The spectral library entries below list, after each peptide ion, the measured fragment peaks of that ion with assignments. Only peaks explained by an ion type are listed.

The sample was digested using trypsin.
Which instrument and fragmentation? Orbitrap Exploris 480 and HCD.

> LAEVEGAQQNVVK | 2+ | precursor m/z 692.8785
102.055   12 <imm E>;
129.103   10 <y1-H2O+>;
130.086   5 <y1-NH3+>;
147.114   15 <y1+>;
157.134   31 <a2+>;
185.129   68 <b2+>;
201.088   14 <internal AE>;
201.124   16 <internal EV-CO>;
211.109   5 <internal EV-H2O>;
229.119   14 <internal EV>;
246.183   12 <y2+>;
268.131   7 <internal VEG-H2O>;
286.141   12 <internal VEG>;
286.178   4 <a3+>;
300.156   9 <internal AEV>;
314.173   66 <b3+>;
345.251   3 <y3+>;
385.247   9 <a4+>;
413.241   13 <b4+>;
429.199   6 <internal AEVE>;
459.292   11 <y4+>;
542.283   4 <b5+>;
587.354   12 <y5+>;
698.391   7 <y6-NH3+>;
715.415   17 <y6+>;
786.449   17 <y7+>;
843.472   100 <y8+>;
954.505   11 <y9-H2O+>;
955.495   11 <y9-NH3+>;
972.516   94 <y9+>;
1054.558   4 <y10-NH3+>;
1071.586   39 <y10+>;
1182.615   4 <y11-H2O+>;
1200.633   20 <y11+>;
1271.673   7 <y12+>
Probability: 0.99

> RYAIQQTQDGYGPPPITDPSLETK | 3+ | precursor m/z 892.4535
101.072   8 <imm Q>;
127.088   23 <internal GP-CO>;
129.103   19 <y1-H2O+>;
136.076   36 <imm Y>;
155.083   16 <internal GP>;
195.114   10 <internal PP>;
248.163   11 <y2+>;
504.296   28 <b4+>;
524.277   16 <internal PPITD>;
550.801   10 <y10++>;
599.327   80 <y11++>;
632.354   19 <b5+>;
647.852   100 <y12++>;
674.382   68 <y6+>;
676.365   12 <y13++>;
682.331   12 <b12-H2O++>;
760.414   29 <b6+>;
789.396   9 <y7+>;
861.464   13 <b7+>;
886.456   14 <precursor-H2O+++>;
890.457   24 <y8+>;
989.523   17 <b8+>;
1100.589   64 <y10+>;
1104.555   21 <b9+>;
1161.567   32 <b10+>;
1197.645   84 <y11+>;
1294.706   35 <y12+>;
1296.649   19 <a11+>;
1324.651   36 <b11+>;
1351.724   24 <y13+>;
1381.661   93 <b12+>
Probability: 0.99